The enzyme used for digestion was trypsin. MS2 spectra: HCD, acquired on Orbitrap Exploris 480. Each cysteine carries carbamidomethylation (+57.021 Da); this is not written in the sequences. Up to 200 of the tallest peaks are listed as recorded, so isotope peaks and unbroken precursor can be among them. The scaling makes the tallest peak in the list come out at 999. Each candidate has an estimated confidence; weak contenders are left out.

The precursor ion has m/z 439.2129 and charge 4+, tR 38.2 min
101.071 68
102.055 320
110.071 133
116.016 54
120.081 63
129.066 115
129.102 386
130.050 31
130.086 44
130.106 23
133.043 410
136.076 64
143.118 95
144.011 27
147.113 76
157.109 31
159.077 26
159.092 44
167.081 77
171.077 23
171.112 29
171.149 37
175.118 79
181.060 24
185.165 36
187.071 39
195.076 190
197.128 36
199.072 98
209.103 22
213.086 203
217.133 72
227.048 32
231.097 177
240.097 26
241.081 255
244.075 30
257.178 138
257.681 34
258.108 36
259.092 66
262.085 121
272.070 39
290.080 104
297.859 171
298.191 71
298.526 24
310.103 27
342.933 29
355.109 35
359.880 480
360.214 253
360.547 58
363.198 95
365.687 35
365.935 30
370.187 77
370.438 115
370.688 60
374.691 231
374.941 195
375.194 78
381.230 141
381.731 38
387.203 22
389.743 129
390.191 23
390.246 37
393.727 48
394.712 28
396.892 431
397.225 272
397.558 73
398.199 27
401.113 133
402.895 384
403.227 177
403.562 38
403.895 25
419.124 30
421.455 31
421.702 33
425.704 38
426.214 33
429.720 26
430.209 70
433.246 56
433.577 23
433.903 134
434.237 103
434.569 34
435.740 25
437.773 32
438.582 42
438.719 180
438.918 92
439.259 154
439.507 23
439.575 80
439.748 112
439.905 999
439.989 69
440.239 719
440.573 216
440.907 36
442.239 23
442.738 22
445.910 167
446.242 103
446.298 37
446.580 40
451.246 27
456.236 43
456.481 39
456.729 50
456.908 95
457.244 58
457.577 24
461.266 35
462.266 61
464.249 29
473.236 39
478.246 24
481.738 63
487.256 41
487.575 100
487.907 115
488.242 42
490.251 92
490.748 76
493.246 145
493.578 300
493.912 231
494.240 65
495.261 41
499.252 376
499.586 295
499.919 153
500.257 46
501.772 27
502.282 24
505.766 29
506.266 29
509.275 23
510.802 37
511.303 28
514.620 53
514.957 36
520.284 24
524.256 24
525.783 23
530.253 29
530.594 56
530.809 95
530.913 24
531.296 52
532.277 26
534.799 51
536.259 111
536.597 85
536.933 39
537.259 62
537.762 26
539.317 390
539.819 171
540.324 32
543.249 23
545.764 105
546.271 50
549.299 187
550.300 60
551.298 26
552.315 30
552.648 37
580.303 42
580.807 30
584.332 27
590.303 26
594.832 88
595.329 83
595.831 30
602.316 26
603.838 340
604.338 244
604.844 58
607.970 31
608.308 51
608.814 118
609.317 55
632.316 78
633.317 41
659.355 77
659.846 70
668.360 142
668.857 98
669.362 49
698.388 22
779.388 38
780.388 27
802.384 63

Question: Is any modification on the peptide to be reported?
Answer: Modifications to report: none.

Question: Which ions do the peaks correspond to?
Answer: 175.12: y1 +R | 389.74: y6++ | 297.86: y7+++ +I | 510.80: y8++ +E | 539.32: y9++ +G | 359.88: y9+++ | 603.84: y10++ +E | 402.90: y10+++ | 668.36: y11++ +E | 445.91: y11+++ | 499.25: y12+++ +C | 374.69: y12++++ | 259.09: b2 +EE | 419.12: b3 +C | 157.11: y1-H2O | 381.23: y6-NH3++ | 594.83: y10-H2O++ | 659.36: y11-H2O++ | 659.85: y11-NH3++ | 241.08: b2-H2O | 401.11: b3-H2O | 102.06: a1 | 231.10: a2 | 133.04: imm. C(cam) | 298.19: y7+++ isotope | 298.53: y7+++ 2nd isotope | 360.21: y9+++ isotope | 360.55: y9+++ 2nd isotope | 374.94: y12++++ isotope | 375.19: y12++++ 2nd isotope | 381.73: y6-NH3++ isotope | 390.25: y6++ isotope | 403.23: y10+++ isotope | 403.56: y10+++ 2nd isotope | 403.90: y10+++ 3rd isotope | 446.24: y11+++ isotope | 446.58: y11+++ 2nd isotope | 499.59: y12+++ isotope | 499.92: y12+++ 2nd isotope | 500.26: y12+++ 3rd isotope | 511.30: y8++ isotope | 539.82: y9++ isotope | 540.32: y9++ 2nd isotope | 595.33: y10-H2O++ isotope | 595.83: y10-H2O++ 2nd isotope | 604.34: y10++ isotope | 604.84: y10++ 2nd isotope | 668.86: y11++ isotope | 669.36: y11++ 2nd isotope

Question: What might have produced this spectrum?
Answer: EECEEGEIPRPRPR
How sure: confident, 99%